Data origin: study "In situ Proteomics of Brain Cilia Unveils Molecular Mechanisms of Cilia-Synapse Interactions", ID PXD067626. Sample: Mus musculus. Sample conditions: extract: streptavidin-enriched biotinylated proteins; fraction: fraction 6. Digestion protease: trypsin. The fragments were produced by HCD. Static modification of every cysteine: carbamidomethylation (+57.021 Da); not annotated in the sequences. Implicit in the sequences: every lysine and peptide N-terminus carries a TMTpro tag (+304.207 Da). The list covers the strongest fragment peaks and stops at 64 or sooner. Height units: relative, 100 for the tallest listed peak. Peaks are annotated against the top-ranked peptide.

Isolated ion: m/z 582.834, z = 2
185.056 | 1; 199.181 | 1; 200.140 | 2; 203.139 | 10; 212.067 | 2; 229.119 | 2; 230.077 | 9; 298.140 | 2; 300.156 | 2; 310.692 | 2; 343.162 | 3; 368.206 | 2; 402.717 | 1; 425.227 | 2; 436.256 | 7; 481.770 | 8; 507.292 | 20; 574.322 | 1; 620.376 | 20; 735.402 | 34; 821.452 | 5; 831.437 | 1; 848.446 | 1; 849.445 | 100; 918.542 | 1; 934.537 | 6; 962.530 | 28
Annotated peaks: [(203.139, "y2 +LA"), (436.256, "b1 +M"), (507.292, "b2 +A"), (620.376, "b3 +L"), (735.402, "b4 +D"), (849.445, "b5 +N"), (962.530, "b6 +L"), (831.437, "b5-H2O"), (821.452, "a5"), (934.537, "a6"), (574.322, "p-NH3++"), (229.119, "int(LD)"), (230.077, "int(DN)"), (300.156, "int(ALD)"), (343.162, "int(LDN)")]
Likeliest peptide: MALDNLLA (confidence 99%)
Elemental formula: C45[13C]7H90N10[15N]2O15S
Theoretical neutral mass: 1163.6545 Da
Matched intensity: 91%
Backbone bonds with an ion: 6 of 7
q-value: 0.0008
Species: Mus musculus
Peptide ends: one end was not made by the enzyme
Order not shown by the fragments: L7-A8